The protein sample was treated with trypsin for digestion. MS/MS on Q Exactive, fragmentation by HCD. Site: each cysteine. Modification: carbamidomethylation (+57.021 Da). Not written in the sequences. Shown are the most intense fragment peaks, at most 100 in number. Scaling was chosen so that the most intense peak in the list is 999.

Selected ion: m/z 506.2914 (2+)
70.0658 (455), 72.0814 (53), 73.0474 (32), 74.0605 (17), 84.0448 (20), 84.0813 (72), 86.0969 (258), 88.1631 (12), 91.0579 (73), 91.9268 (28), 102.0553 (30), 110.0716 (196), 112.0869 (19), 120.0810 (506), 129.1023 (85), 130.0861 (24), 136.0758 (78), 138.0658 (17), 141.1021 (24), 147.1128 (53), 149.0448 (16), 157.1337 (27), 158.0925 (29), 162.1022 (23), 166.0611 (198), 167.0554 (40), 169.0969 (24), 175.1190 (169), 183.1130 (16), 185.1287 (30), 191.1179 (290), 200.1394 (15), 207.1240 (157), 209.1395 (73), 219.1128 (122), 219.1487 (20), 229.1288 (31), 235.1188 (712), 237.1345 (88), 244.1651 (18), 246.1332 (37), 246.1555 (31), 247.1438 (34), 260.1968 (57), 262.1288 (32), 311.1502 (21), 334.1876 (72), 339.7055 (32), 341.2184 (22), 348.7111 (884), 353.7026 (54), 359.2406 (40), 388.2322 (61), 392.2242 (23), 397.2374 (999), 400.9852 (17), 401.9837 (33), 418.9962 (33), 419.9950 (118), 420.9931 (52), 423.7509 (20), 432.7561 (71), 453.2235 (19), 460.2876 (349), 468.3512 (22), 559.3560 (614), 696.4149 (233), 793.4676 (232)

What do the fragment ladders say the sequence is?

With m/z 506.2914 and charge 2+, the precursor has a neutral mass of 1010.568 Da.

For the y series, read from the C-terminus and start from water plus a proton (19.018):
y1 175.1190: +156.1012 = R
y2 246.1555: +71.0365 = A
y3 359.2406: +113.0851 = L/I
y4 460.2876: +101.0470 = T
y5 559.3560: +99.0684 = V
y6 696.4149: +137.0589 = H
y7 793.4676: +97.0527 = P
MH+ - last y ion: 218.11 = tentatively A + F, order unknown

Start at 1.007 (a proton) and follow the b series from the N-terminus:
b2 219.1128: +218.1055 = tentatively A + F, order unknown
b4 453.2235: +234.1107 = tentatively A + Y, or F + S, or H + P, order unknown

The steps fix <218.1055>PHVTLAR, where a mass stands for residues that they leave open. Leu and Ile weigh the same, so both are written L.

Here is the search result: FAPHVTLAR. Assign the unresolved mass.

218.1055 = FA (calculated 218.106)
Peptide mass: 1010.566 Da (calculated).

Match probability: 0.99
Fragment ions:
* 70.0658 = immonium P
* 72.0814 = immonium V
* 74.0605 = immonium T
* 86.0969 = immonium L/I
* 110.0716 = immonium H
* 112.0869 = immonium R-NH3
* 120.0810 = immonium F
* 141.1021 = internal-AP-CO
* 157.1337 = internal-LA-CO
* 158.0925 = y1-NH3
* 169.0969 = internal-AP
* 175.1190 = y1
* 185.1287 = internal-LA
* 191.1179 = a2
* 207.1240 = internal-PH-CO
* 209.1395 = internal-HV-CO
* 219.1128 = b2
* 229.1288 = y2-NH3
* 235.1188 = internal-PH
* 237.1345 = internal-HV
* 246.1555 = y2
* 334.1876 = internal-PHV
* 339.7055 = y6-H2O++
* 348.7111 = y6++
* 359.2406 = y3
* 388.2322 = y7-H2O++
* 397.2374 = y7++
* 423.7509 = y8-H2O++
* 432.7561 = y8++
* 453.2235 = b4
* 460.2876 = y4
* 559.3560 = y5
* 696.4149 = y6
* 793.4676 = y7